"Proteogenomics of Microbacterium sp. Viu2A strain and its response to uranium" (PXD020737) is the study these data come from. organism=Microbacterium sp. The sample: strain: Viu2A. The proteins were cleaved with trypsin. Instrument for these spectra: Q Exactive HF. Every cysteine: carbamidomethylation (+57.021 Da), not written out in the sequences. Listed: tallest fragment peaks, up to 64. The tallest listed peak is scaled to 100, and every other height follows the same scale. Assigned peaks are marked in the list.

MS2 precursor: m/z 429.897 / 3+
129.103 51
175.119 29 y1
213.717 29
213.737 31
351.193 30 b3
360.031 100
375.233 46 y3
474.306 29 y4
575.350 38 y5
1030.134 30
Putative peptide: GRHTSSSTVSLR
Probability correct: 90%
Modified residues: none
Formula: C51H90N20O19
Theoretical neutral mass: 1286.6691 Da
Intensity explained: 42%
Cleavages seen: 5 of 11
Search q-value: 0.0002
From protein: Ribosome small subunit-dependent GTPase A (rsgA, A0ACD4B227)
Observed mass: 1286.669 Da
Stretches of unproven order: G1-H3, T4-S7, S10-L11